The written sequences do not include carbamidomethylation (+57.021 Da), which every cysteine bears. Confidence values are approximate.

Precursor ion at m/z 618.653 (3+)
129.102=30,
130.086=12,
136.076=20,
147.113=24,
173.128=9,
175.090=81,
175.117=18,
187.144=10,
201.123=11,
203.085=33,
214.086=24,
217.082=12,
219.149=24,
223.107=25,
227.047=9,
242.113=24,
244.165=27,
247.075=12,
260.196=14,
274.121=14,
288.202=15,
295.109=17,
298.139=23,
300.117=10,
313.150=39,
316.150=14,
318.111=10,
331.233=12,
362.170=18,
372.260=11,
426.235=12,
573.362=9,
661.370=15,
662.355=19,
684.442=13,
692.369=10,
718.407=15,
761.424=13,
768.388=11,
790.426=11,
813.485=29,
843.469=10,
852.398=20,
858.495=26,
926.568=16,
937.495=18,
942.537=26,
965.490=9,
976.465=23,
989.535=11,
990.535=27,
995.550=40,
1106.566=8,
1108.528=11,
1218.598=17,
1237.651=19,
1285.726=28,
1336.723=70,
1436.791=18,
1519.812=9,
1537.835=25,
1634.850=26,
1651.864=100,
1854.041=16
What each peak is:
mz,ion
147.113,y1
260.196,y2
331.233,y3
573.362,y5
858.495,y8
995.550,y9
1237.651,y11
1336.723,y12
718.407,y13^2
1651.864,y15
203.085,b2
318.111,b3
129.102,y1-18
130.086,y1-17
1519.812,y14-17
1634.850,y15-17
175.090,a2
298.139,internal DTV-18
316.150,internal DTV
Hits:
  AMDTVVNQHGLDIEALK - 99%
Formula: C79H132N22O27S
Calculated mass: 1852.9353 Da
Explained intensity: 42%
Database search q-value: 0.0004

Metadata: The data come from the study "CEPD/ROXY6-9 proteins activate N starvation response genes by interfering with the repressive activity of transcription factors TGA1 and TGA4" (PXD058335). Species: Arabidopsis thaliana. Enzyme: trypsin. Analysis was carried out on Q Exactive HF. Charge deconvolution was applied to those fragments whose charge was readable.